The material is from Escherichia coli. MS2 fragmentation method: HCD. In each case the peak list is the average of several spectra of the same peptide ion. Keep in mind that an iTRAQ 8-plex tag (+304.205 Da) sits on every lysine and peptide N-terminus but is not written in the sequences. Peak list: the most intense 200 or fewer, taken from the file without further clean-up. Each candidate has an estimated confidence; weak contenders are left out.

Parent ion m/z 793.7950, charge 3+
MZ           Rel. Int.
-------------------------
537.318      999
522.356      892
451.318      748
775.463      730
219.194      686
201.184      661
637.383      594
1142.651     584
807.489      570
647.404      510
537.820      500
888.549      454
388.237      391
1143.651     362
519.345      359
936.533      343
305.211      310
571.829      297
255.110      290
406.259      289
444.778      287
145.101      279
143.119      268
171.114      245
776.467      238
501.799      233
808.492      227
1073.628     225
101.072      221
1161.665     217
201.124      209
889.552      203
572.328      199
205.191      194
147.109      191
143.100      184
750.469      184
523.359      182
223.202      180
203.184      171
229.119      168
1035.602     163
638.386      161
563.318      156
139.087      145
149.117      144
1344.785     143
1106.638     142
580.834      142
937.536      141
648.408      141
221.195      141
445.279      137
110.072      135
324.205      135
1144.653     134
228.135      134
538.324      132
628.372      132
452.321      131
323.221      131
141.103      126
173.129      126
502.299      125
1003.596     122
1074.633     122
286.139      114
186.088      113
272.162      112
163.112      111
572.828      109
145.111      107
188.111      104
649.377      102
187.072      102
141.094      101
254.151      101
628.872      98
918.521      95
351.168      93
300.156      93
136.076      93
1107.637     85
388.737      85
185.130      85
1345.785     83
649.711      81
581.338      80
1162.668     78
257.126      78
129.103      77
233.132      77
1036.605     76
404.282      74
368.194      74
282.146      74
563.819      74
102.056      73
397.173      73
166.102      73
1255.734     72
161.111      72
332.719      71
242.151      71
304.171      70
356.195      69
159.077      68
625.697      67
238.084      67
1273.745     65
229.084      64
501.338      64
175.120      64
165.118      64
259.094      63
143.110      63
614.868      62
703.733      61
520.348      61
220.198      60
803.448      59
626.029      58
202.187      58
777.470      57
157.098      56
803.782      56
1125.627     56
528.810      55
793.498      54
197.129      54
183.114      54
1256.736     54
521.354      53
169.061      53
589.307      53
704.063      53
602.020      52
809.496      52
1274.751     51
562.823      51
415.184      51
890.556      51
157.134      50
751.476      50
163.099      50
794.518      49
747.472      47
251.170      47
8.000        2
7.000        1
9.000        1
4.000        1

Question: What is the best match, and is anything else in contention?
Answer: TLQQLNASIAVEGLDAK
Confidence: 99%
Not ruled out: none in contention

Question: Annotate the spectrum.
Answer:
| m/z | ion |
|---|---|
| 101.072 | Imm-Q |
| 102.056 | Imm-E |
| 254.151 | ASI-H2O internal |
| 272.162 | ASI internal |
| 282.146 | AVE-H2O internal |
| 286.139 | VEG internal |
| 300.156 | AVE internal |
| 305.211 | intact tag |
| 356.195 | QLN internal |
| 406.259 | b1 |
| 415.184 | EGLD internal |
| 451.318 | y1 |
| 452.321 | y1 M+1 |
| 501.338 | b2-H2O |
| 519.345 | b2 |
| 520.348 | b2 M+1 |
| 522.356 | y2 |
| 523.359 | y2 M+1 |
| 637.383 | y3 |
| 638.386 | y3 M+1 |
| 647.404 | b3 |
| 648.408 | b3 M+1 |
| 747.472 | a4 |
| 750.469 | y4 |
| 751.476 | y4 M+1 |
| 775.463 | b4 |
| 776.467 | b4 M+1 |
| 777.470 | b4 M+2 |
| 807.489 | y5 |
| 808.492 | y5 M+1 |
| 809.496 | y5 M+2 |
| 888.549 | b5 |
| 889.552 | b5 M+1 |
| 890.556 | b5 M+2 |
| 918.521 | y6-H2O |
| 936.533 | y6 |
| 937.536 | y6 M+1 |
| 1035.602 | y7 |
| 1036.605 | y7 M+1 |
| 1073.628 | b7 |
| 1074.633 | b7 M+1 |
| 1106.638 | y8 |
| 1107.637 | y8 M+1 |
| 1142.651 | b8-H2O |
| 1143.651 | b8-H2O M+1 |
| 1144.653 | b8-H2O M+2 |
| 1255.734 | b9-H2O |
| 1256.736 | b9-H2O M+1 |
| 1273.745 | b9 |
| 1274.751 | b9 M+1 |
| 1344.785 | b10 |
| 1345.785 | b10 M+1 |

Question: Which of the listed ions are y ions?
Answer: y1, y2, y3, y4, y5, y6, y7 and y8.